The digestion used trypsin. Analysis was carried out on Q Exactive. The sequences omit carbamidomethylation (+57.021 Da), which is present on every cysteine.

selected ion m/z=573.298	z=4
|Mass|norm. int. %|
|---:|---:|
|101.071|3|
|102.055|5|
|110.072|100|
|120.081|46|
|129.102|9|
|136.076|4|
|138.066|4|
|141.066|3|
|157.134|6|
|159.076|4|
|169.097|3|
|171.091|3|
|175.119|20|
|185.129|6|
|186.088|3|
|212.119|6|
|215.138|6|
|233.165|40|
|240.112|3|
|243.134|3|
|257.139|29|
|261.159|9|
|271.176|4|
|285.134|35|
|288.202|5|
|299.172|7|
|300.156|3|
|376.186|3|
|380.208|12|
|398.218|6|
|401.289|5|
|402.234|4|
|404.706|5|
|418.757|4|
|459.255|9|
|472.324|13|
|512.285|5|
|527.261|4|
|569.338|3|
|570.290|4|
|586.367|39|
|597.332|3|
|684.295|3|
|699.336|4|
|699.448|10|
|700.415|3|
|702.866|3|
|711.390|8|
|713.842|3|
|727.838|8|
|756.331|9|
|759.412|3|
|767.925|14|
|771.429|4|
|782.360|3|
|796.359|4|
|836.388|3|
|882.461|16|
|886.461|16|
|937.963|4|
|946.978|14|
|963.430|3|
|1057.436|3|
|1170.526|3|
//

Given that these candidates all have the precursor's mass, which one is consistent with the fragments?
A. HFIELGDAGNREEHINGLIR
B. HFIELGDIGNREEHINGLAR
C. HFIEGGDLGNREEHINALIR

C: HFIEGGDLGNREEHINALIR. For the b and y ions, the match counts are 8 for A, 7 for B and 18 for C.

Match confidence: 99%
Peak annotations: 175.119 [y1]; 288.202 [y2]; 401.289 [y3]; 472.324 [y4]; 586.367 [y5]; 699.448 [y6]; 418.757 [y7 2+]; 711.390 [y12 2+]; 767.925 [y13 2+]; 512.285 [y13 3+]; 882.461 [y16 2+]; 946.978 [y17 2+]; 285.134 [b2]; 398.218 [b3]; 527.261 [b4]; 756.331 [b7]; 727.838 [b13 2+]; 796.359 [b14 2+]; 271.176 [y2-NH3]; 569.338 [y5-NH3]; 702.866 [y12-NH3 2+]; 759.412 [y13-NH3 2+]; 380.208 [b3-H2O]; 257.139 [a2]; 157.134 [int(AL-CO)]; 185.129 [int(AL)]; 186.088 [int(NA)]; 215.138 [int(IE-CO)]; 233.165 [int(FI-CO)]; 243.134 [int(IE)]; 261.159 [int(FI)]; 299.172 [int(INA)]; 300.156 [int(IEG)]; 102.055 [imm. E]; 110.072 [imm. H]; 120.081 [imm. F]